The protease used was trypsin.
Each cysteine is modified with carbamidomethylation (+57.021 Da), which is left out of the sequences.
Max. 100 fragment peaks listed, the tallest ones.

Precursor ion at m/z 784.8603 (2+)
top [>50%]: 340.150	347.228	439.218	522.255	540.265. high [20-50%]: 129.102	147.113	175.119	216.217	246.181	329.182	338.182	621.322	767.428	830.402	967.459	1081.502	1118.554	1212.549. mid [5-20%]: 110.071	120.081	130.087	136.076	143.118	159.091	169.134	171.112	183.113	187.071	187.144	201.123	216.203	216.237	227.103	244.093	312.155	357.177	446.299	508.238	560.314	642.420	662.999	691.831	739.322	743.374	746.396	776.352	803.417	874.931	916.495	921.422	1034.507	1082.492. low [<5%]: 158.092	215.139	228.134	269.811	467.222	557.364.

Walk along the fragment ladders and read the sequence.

Precursor: m/z 784.8603; charge: 2+; neutral mass: 1567.706 Da.

We read the y series from the C-terminus, starting from water plus a proton (19.018):
y1 175.119: +156.101 = R
y2 338.182: +163.063 = Y
y3 467.222: +129.040 = E
y5 743.374: +276.152 = possibly L/I + Y
y6 830.402: +87.028 = S
y7 967.459: +137.057 = H
y8 1081.502: +114.043 = N
y9 1212.549: +131.047 = M
Gap between the last y ion and the whole peptide (MH+): 356.16 = an unread stretch

The b ions, taken from the N-terminus, build up from a proton (1.007):
b? 187.071: +186.064 = possibly W, or A + D, or E + G
b? 244.093: +57.022 = G
b? 357.177: +113.084 = L/I
b? 739.322: +382.145 = an unread stretch

These singly charged ions give only part of the sequence: (186.064 Da)GLMNHS(276.152 Da)EYR. Read L as L or I.

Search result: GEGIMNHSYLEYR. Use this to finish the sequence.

186.064: GE, 186.064 by calculation
276.152: YL, 276.147 by calculation
Whole peptide: calculated 1567.709 Da, measured 1567.706.

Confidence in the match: firm, 99%
Ions assigned: y1 at 175.119, y2 at 338.182, y3 at 467.222, y5 at 743.374, y6 at 830.402, y7 at 967.459, y8 at 1081.502, y9 at 1212.549, y11++ at 691.831, b2 at 187.071, b3 at 244.093, b4 at 357.177, b7 at 739.322, y1-NH3 at 158.092, a4 at 329.182, precursor-NH3++ at 776.352, immonium H at 110.071, immonium Y at 136.076